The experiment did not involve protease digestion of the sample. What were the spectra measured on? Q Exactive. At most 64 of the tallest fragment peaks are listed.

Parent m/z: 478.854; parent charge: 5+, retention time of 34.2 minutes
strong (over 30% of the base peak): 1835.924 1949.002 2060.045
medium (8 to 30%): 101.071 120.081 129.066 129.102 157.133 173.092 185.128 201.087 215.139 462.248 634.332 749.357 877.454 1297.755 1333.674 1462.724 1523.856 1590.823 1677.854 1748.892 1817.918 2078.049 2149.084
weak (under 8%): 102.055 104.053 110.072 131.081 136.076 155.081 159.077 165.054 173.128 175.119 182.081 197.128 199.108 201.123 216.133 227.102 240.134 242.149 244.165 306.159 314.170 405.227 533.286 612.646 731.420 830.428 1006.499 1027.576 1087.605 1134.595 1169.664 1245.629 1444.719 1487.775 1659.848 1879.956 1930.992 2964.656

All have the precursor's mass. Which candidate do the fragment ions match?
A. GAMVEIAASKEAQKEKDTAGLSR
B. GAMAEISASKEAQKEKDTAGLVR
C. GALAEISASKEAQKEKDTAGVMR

GALAEISASKEAQKEKDTAGVMR (C). Counting the matched b and y ions gives 2 for A, 4 for B and 22 for C.

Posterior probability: 99%
Interpreted peaks: 101.07 (a2), 102.06 (immonium E), 104.05 (immonium M), 129.07 (b2), 131.08 (int SA-CO), 155.08 (int TA-H2O), 157.13 (int AL-CO), 159.08 (int SA), 173.09 (int TA), 173.13 (int IS-CO), 175.12 (y1), 185.13 (int AL), 201.09 (int AE), 201.12 (int IS), 216.13 (int SK), 242.15 (b3), 306.16 (y2), 314.17 (int LAE), 405.23 (y3), 462.25 (y4), 533.29 (y5), 612.65 (y17³⁺), 634.33 (y6), 749.36 (y7), 830.43 (y15-H2O²⁺), 877.45 (y8), 1006.50 (y9), 1134.60 (y10), 1245.63 (y11-NH3), 1333.67 (y12), 1444.72 (y13-H2O), 1462.72 (y13), 1590.82 (y14), 1659.85 (y15-H2O), 1677.85 (y15), 1748.89 (y16), 1817.92 (y17-H2O), 1835.92 (y17), 1930.99 (y18-H2O), 1949.00 (y18), 2060.05 (y19-H2O), 2078.05 (y19), 2149.08 (y20)